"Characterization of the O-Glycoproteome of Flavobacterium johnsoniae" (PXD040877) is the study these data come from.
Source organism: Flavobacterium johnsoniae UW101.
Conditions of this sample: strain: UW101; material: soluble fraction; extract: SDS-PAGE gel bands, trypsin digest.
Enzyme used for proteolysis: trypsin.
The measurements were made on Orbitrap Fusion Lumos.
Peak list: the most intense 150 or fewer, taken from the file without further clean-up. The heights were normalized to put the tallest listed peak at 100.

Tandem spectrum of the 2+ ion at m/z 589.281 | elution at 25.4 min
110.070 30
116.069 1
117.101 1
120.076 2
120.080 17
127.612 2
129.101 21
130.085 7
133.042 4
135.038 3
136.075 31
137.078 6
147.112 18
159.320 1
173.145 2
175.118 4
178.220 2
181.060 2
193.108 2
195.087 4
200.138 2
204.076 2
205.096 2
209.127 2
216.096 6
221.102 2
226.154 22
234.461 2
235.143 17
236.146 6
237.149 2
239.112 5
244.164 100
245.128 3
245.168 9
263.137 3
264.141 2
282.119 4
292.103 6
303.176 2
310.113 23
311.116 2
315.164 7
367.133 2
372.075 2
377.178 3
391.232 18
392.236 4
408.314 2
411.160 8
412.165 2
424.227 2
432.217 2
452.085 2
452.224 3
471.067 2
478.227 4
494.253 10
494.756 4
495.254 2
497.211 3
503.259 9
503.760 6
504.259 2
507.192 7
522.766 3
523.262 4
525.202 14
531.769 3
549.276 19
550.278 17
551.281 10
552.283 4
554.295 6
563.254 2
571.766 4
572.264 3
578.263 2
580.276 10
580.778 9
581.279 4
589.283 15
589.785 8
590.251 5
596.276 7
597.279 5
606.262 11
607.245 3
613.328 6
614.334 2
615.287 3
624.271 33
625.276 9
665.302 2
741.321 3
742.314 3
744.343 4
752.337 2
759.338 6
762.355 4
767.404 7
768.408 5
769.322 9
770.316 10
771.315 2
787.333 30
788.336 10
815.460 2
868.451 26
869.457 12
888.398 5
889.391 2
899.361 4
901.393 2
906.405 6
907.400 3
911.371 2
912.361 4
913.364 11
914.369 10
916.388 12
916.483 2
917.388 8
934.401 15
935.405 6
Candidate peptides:
* DGHTNVYFPK	very strong
Mods: none; Elemental formula: C54H76N14O16; Calculated monoisotopic mass: 1176.5564 Da; Intensity explained: 78%; Cleavages seen: 9 of 9; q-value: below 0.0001; Neutral mass: 1176.547 Da; Residues the ladder does not order: none
Peak assignments: 147.112 -> y1, 244.164 -> y2, 391.232 -> y3, 554.295 -> y4, 767.404 -> y6, 868.451 -> y7, 503.259 -> y8²⁺, 531.769 -> y9²⁺, 310.113 -> b3, 411.160 -> b4, 525.202 -> b5, 624.271 -> b6, 787.333 -> b7, 934.401 -> b8, 129.101 -> y1-H2O, 130.085 -> y1-NH3, 226.154 -> y2-H2O, 494.253 -> y8-H2O²⁺, 522.766 -> y9-H2O²⁺, 292.103 -> b3-H2O, 507.192 -> b5-H2O, 606.262 -> b6-H2O, 607.245 -> b6-NH3, 769.322 -> b7-H2O, 916.388 -> b8-H2O, 282.119 -> a3, 497.211 -> a5, 596.276 -> a6, 759.338 -> a7, 906.405 -> a8, 580.276 -> precursor-H2O²⁺, 589.283 -> precursor²⁺, 195.087 -> internal GH, 216.096 -> internal TN, 221.102 -> internal HT-H2O, 235.143 -> internal VY-CO, 239.112 -> internal HT, 245.128 -> internal FP, 263.137 -> internal VY, 315.164 -> internal TNV, 377.178 -> internal NVY, 452.224 -> internal HTNV, 478.227 -> internal TNVY, 110.070 -> H immonium, 120.080 -> F immonium, 136.075 -> Y immonium, 137.078 -> Y immonium isotope, 236.146 -> internal VY-CO isotope, 237.149 -> internal VY-CO 2nd isotope, 245.168 -> y2 isotope, 311.116 -> b3 isotope, 392.236 -> y3 isotope, 412.165 -> b4 isotope, 494.756 -> y8-H2O²⁺ isotope, 495.254 -> y8-H2O²⁺ 2nd isotope, 503.760 -> y8²⁺ isotope, 504.259 -> y8²⁺ 2nd isotope, 580.778 -> precursor-H2O²⁺ isotope, 581.279 -> precursor-H2O²⁺ 2nd isotope, 589.785 -> precursor²⁺ isotope, 597.279 -> a6 isotope, 625.276 -> b6 isotope, 768.408 -> y6 isotope, 788.336 -> b7 isotope, 869.457 -> y7 isotope, 917.388 -> b8-H2O isotope, 935.405 -> b8 isotope